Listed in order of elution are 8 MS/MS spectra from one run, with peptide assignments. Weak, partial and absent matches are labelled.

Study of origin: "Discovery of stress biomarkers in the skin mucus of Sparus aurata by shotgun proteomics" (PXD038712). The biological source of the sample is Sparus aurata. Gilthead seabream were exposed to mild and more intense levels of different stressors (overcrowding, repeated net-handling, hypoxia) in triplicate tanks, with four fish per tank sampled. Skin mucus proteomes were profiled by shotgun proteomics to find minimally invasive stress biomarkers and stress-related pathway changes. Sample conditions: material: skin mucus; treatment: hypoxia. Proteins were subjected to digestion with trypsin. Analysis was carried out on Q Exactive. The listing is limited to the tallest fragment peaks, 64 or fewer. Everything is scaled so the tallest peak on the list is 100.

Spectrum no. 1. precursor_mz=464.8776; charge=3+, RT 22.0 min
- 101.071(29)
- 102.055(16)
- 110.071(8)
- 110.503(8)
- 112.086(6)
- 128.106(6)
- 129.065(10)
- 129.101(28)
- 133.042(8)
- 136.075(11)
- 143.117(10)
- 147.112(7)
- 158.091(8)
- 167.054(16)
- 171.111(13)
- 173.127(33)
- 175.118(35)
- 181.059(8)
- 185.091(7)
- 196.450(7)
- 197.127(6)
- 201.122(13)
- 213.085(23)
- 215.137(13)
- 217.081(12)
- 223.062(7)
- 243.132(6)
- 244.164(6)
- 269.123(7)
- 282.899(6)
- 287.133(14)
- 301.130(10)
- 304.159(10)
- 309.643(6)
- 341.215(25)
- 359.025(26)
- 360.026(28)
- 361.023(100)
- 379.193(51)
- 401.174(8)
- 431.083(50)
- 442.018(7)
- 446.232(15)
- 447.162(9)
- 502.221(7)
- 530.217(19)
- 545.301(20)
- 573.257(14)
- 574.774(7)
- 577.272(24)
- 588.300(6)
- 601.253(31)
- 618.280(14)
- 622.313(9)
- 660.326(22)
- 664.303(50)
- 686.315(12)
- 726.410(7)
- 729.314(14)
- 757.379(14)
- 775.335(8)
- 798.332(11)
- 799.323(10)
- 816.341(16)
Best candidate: DEREAQSIC[Carbamidomethyl]ER
ID confidence: confident
Modifications: carbamidomethylation on C9
Elemental formula: C53H89N19O23S
Error: +0.7 ppm
Intensity explained: 36%
Backbone bonds with an ion: 8 of 10
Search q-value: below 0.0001
Neutral mass: 1391.611 Da
Fragment annotation: 101.071: imm(Q); 102.055: imm(E); 112.086: imm(R-NH3); 133.042: imm(C(cam)); 158.091: y1-NH3; 175.118: y1; 217.081: a2; 287.133: y2-NH3; 301.130: b5++; 304.159: y2; 401.174: b3; 447.162: y3-NH3; 502.221: a4; 530.217: b4; 573.257: a5; 574.774: y9++; 577.272: y4; 601.253: b5; 664.303: y5; 729.314: b6; 775.335: y6-NH3; 798.332: b7-H2O; 799.323: b7-NH3; 816.341: b7

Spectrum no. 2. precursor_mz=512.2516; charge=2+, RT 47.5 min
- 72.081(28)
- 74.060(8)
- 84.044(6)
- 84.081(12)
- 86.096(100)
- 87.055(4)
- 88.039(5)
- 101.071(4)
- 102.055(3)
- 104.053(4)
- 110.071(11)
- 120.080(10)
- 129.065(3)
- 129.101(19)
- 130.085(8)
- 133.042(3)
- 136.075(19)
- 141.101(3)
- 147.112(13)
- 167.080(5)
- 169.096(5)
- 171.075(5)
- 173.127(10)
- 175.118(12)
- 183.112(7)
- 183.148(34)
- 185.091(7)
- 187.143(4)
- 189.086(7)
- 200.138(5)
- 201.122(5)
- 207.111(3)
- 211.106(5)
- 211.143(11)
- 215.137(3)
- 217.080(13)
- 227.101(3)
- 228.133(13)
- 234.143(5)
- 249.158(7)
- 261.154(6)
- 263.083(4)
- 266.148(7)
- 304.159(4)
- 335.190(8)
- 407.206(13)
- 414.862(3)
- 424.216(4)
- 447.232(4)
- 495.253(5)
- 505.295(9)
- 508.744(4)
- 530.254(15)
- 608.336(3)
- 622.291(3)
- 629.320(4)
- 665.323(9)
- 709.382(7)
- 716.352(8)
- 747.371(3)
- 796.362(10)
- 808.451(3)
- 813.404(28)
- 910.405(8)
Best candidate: INMC[Carbamidomethyl]GLTSK
ID confidence: confident
Modifications: carbamidomethylation on C4
Elemental formula: C41H74N12O14S2
Error: -0.2 ppm
Intensity explained: 40%
Backbone bonds with an ion: 7 of 8
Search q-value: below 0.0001
Neutral mass: 1022.489 Da
Fragment annotation: 74.060: imm(T); 84.081: imm(K-NH3); 86.096: imm(L/I); 87.055: imm(N); 104.053: imm(M); 129.101: y1-H2O; 130.085: y1-NH3; 133.042: imm(C(cam)); 147.112: y1; 200.138: a2; 211.106: b2-NH3; 228.133: b2; 234.143: y2; 335.190: y3; 505.295: y5; 665.323: y6; 796.362: y7; 910.405: y8

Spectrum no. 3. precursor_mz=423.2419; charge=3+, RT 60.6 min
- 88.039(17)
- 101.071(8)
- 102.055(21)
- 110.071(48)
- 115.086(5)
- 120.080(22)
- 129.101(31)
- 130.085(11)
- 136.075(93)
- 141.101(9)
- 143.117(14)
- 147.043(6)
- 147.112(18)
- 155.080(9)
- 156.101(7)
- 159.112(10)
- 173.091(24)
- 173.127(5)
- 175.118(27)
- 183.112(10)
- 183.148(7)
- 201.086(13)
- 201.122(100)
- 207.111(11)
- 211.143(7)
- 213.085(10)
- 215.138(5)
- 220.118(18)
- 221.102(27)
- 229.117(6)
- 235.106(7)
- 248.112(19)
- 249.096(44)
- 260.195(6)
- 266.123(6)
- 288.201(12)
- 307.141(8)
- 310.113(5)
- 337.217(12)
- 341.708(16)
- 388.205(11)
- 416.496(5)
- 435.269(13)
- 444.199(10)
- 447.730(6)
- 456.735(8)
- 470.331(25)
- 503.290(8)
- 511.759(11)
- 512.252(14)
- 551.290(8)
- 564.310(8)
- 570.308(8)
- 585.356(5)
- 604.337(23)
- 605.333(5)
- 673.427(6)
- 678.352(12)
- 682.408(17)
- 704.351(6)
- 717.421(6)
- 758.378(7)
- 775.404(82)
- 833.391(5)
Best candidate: KLGDHITNLTR
ID confidence: probable
Modifications: none
Elemental formula: C54H94N18O17
Error: -0.4 ppm
Intensity explained: 15%
Backbone bonds with an ion: 5 of 10
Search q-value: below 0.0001
Neutral mass: 1266.704 Da
Fragment annotation: 88.039: imm(D); 110.071: imm(H); 141.101: b3-H2O++; 175.118: y1; 503.290: y4; 551.290: b5; 570.308: y10++; 604.337: y5; 717.421: y6
Another precursor seems to contribute: DLQHPNEFIR (3+, m/z 423.55): 229.117: b2; 288.201: y2; 435.269: y3; 564.310: y4; 678.352: y5; 775.404: y6

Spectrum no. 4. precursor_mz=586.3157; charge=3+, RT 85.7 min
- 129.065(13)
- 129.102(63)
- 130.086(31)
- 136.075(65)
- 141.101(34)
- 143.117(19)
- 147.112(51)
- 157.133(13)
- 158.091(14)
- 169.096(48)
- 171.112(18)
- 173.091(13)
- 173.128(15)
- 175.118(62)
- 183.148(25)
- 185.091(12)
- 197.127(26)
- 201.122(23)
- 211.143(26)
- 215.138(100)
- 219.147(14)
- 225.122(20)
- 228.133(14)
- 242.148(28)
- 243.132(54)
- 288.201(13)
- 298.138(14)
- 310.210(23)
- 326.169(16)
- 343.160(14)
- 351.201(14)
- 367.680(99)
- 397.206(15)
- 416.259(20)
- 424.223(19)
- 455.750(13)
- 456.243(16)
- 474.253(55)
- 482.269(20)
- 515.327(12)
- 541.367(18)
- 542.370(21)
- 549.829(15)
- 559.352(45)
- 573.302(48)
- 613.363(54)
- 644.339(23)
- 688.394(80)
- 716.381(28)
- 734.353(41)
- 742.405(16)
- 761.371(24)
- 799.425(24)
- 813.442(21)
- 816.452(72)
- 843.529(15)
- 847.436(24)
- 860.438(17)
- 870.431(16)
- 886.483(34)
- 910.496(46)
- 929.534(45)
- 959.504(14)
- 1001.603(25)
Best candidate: RPLDHDLPAEPELVR
ID confidence: confident
Modifications: none
Elemental formula: C77H125N23O24
Error: -0.9 ppm
Intensity explained: 25%
Backbone bonds with an ion: 7 of 14
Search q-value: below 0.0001
Neutral mass: 1755.925 Da
Fragment annotation: 158.091: y1-NH3; 175.118: y1; 298.138: int. PAE; 326.169: int. PLD; 367.680: b6++; 397.206: int. DLPA; 424.223: b7++; 455.750: y8++; 482.269: b4; 613.363: y5; 734.353: b6; 742.405: y6; 813.442: y7; 847.436: b7; 910.496: y8
Another precursor seems to contribute: ELLQESALIR (2+, m/z 586.34): 243.132: b2; 288.201: y2; 559.352: y5; 688.394: y6; 816.452: y7; 929.534: y8

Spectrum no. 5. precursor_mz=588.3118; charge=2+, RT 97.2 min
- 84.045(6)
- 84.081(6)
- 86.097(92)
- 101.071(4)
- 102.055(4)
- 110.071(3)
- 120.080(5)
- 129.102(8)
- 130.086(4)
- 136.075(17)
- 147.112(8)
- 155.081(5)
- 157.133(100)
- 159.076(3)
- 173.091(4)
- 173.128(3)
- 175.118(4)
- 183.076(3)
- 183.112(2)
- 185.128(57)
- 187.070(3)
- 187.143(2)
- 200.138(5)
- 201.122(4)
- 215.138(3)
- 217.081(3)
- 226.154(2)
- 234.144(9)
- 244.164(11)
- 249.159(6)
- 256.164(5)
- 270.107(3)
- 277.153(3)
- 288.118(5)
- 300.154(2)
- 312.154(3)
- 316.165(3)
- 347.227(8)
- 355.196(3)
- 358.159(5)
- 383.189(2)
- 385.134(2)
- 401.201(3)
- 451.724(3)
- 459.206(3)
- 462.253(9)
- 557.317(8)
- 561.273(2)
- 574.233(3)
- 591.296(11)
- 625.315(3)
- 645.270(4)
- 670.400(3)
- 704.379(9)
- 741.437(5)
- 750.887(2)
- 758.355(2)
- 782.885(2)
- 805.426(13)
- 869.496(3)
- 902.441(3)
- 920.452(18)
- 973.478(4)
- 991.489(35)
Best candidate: ALADTLEDLSK
ID confidence: confident
Modifications: none
Elemental formula: C50H86N12O20
Error: +0.8 ppm
Intensity explained: 79%
Backbone bonds with an ion: 9 of 10
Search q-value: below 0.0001
Neutral mass: 1174.609 Da
Fragment annotation: 84.045: imm(E-H2O); 84.081: imm(K-NH3); 86.097: imm(L/I); 102.055: imm(E); 129.102: y1-H2O; 130.086: y1-NH3; 147.112: y1; 157.133: a2; 159.076: int. AD-CO; 173.128: int. LS-CO; 183.112: int. LS-H2O; 185.128: b2; 187.070: int. AD; 187.143: int. TL-CO; 201.122: int. LS; 215.138: int. TL; 217.081: int. DT; 234.144: y2; 256.164: b3; 270.107: int. ADT-H2O; 288.118: int. ADT; 300.154: int. LAD; 347.227: y3; 358.159: int. LED; 401.201: int. LADT; 451.724: y8-H2O++; 459.206: int. DTLE; 462.253: y4; 591.296: y5; 704.379: y6; 805.426: y7; 902.441: y8-H2O; 920.452: y8; 973.478: y9-H2O; 991.489: y9

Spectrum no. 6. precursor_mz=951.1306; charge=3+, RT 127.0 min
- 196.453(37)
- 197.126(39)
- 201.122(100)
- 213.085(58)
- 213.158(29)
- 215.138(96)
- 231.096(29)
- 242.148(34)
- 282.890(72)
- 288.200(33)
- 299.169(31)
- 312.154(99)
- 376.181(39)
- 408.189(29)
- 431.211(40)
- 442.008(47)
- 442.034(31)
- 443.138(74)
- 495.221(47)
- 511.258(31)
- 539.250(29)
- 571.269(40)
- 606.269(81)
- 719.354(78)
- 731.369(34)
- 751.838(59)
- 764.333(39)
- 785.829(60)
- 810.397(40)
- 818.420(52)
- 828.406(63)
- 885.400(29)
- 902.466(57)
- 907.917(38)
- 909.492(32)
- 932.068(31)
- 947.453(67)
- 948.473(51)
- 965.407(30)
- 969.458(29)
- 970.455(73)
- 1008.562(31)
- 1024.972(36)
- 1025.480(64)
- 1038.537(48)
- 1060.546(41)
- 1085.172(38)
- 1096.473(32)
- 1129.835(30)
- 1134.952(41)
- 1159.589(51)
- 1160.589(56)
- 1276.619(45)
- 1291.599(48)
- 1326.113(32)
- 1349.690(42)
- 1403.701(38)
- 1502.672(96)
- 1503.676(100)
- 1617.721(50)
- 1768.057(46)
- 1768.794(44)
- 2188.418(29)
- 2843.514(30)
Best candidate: ELADAAKEPLPVDPDDDIEVLTEDGGK
ID confidence: probable
Modifications: none
Elemental formula: C122H195N29O49
Error: +1.4 ppm
Intensity explained: 39%
Backbone bonds with an ion: 11 of 26
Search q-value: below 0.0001
Neutral mass: 2850.370 Da
Fragment annotation: 215.138: a2; 312.154: int. PVD; 376.181: y4; 443.138: int. DPDD; 511.258: b10-NH3++; 571.269: b6; 606.269: y6; 719.354: y7; 751.838: y14++; 810.397: b8-H2O; 818.420: y8; 828.406: b8; 947.453: y9; 1038.537: b10; 1060.546: y10; 1349.690: b13; 1502.672: y14; 1503.676: y14 isotope; 1617.721: y15

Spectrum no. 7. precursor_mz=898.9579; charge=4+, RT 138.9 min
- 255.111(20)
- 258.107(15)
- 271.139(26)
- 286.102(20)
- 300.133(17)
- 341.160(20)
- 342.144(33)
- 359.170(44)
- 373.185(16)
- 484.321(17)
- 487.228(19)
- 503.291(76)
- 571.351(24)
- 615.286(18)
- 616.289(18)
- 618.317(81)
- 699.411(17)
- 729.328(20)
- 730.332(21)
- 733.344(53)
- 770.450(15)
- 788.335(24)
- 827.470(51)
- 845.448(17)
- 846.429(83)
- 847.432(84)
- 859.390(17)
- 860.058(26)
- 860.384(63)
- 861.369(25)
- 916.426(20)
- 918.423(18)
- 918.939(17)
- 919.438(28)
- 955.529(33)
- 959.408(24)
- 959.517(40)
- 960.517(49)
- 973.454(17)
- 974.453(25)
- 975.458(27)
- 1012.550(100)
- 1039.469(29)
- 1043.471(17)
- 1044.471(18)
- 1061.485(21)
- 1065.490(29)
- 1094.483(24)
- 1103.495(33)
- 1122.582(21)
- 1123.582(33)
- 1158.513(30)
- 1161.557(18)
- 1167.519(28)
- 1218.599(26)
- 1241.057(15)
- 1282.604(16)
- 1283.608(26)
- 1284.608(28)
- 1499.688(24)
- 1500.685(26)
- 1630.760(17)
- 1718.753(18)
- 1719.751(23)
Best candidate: AQAALQAVNALHGGGMGSMAISADASSIGGAGAQSPVLR
ID confidence: possible
Neutral mass: 3591.802 Da
Fragment annotation: 271.139: b3; 484.321: y4; 571.351: y5; 699.411: y6; 770.450: y7; 827.470: y8; 918.939: b20++; 919.438: b20++ isotope; 955.529: y10; 1012.550: y11; 1282.604: b28-NH3++

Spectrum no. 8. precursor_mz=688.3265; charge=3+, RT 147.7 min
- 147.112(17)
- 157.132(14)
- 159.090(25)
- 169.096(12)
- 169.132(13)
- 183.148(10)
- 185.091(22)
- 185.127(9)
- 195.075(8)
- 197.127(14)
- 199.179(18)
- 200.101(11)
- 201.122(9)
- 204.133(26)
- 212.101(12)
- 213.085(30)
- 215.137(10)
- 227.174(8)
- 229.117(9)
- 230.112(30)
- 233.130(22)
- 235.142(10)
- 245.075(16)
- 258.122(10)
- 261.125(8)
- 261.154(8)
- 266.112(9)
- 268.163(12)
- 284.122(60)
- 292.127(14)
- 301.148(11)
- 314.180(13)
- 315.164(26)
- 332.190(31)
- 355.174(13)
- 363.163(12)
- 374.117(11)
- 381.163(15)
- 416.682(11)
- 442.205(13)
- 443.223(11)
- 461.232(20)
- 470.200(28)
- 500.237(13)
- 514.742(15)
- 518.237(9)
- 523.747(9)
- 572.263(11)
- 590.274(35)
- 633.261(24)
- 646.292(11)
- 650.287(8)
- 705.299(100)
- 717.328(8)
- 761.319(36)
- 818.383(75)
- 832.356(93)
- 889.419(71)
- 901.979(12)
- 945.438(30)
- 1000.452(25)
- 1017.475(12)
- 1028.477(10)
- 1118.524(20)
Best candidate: DPAWYQALTQALDEEQGK
ID confidence: confident
Modifications: none
Elemental formula: C91H135N23O32
Error: -3.2 ppm
Intensity explained: 86%
Backbone bonds with an ion: 16 of 17
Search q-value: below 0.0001
Neutral mass: 2061.958 Da
Fragment annotation: 147.112: y1; 157.132: int. AL-CO; 159.090: imm(W); 169.096: int. PA; 185.091: a2; 185.127: int. AL; 195.075: b2-H2O; 197.127: int. LT-H2O; 200.101: int. QA; 201.122: int. LD-CO; 204.133: y2; 212.101: int. TQ-H2O; 213.085: b2; 215.137: int. LT; 229.117: int. LD; 230.112: int. TQ; 245.075: int. DE; 258.122: int. AW; 266.112: b3-H2O; 284.122: b3; 292.127: int. YQ; 301.148: int. TQA; 314.180: y3-H2O; 315.164: y3-NH3; 332.190: y3; 355.174: int. PAW; 363.163: int. YQA; 374.117: int. DEE; 442.205: a4; 443.223: y4-H2O; 461.232: y4; 470.200: b4; 500.237: y9-H2O++; 518.237: int. PAWY; 572.263: y5-H2O; 590.274: y5; 633.261: b5; 646.292: int. PAWYQ; 705.299: y6; 717.328: int. PAWYQA; 761.319: b6; 818.383: y7; 832.356: b7; 889.419: y8; 945.438: b8; 1000.452: y9-NH3; 1017.475: y9; 1028.477: b9-H2O; 1118.524: y10